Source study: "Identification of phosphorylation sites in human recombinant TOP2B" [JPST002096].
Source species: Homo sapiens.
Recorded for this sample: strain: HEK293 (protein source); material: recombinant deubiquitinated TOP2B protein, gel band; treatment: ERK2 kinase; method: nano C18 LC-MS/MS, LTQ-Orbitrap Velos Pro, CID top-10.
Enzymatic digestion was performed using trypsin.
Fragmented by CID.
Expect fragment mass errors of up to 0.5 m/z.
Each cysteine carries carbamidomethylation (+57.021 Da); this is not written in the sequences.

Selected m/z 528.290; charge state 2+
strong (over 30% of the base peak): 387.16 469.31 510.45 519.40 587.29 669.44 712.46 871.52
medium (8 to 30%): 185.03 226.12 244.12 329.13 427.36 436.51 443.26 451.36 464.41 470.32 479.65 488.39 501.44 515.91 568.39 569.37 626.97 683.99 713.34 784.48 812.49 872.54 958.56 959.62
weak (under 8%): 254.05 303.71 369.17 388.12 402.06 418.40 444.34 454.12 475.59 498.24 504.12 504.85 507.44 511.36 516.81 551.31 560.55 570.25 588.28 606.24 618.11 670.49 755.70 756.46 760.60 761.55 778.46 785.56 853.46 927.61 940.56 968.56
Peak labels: 469.31 [y(4)+], 568.39 [y(5)+ +V], 669.44 [y(6)+ +T], 784.48 [y(7)+ +D], 871.52 [y(8)+ +S], 436.51 [y(8)++], 958.56 [y(9)+ +S], 185.03 [b(2)+ +PS], 387.16 [b(4)+ +SD], 587.29 [b(6)+ +TV], 812.49 [b(8)+ +PK], 226.12 [y(2)-H2O+], 451.36 [y(4)-H2O+], 551.31 [y(5)-NH3+], 853.46 [y(8)-H2O+], 427.36 [y(8)-H2O++], 940.56 [y(9)-H2O+], 254.05 [b(3)-H2O+], 369.17 [b(4)-H2O+], 569.37 [b(6)-H2O+], 244.12 [a(3)+ or y(2)+], 519.40 [parent-H2O++], 388.12 [b(4)+ isotope], 470.32 [y(4)+ isotope], 570.25 [b(6)-H2O+ isotope], 588.28 [b(6)+ isotope], 670.49 [y(6)+ isotope], 785.56 [y(7)+ isotope], 872.54 [y(8)+ isotope], 959.62 [y(9)+ isotope]
Putative IDs:
#1 PSSDTVPKPK | 0.99
Elemental formula: C46H78N12O16
Theoretical neutral mass: 1054.5659 Da
Backbone bonds with an ion: 7 of 9
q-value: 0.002
Observed mass: 1054.565 Da